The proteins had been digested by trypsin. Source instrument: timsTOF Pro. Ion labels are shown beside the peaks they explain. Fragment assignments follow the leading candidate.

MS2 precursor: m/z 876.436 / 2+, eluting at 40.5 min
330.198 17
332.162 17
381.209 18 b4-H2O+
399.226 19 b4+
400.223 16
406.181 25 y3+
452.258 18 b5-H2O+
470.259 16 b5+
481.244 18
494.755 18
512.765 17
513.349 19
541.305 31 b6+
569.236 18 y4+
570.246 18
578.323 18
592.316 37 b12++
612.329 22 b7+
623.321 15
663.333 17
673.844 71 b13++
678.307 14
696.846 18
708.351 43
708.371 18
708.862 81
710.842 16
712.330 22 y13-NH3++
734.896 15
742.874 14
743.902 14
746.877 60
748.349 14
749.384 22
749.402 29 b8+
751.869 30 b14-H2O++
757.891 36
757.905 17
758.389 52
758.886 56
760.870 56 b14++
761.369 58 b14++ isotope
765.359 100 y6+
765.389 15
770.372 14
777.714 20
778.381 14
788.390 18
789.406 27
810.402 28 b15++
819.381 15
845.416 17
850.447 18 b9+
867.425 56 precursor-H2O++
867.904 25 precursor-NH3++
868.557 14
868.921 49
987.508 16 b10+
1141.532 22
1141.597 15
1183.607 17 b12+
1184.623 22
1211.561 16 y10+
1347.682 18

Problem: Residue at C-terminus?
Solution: N = asparagine.

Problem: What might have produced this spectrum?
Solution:
1) TPLSAAAHTHPVYC[Propionamide]VN 0.99

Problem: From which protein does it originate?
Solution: Cytoplasmic dynein 1 intermediate chain 2 (DYNC1I2, Q13409), residues 373 to 388 (not unique: other genes encoding it, 1).

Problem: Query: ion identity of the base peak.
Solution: Identity of m/z 765.359: y6+ - the last 6 residues (PVYCVN), charge 1+.

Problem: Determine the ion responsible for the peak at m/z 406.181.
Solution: The ion observed at m/z 406.181 is y3+. It represents the last 3 residues (CVN), charge 1+.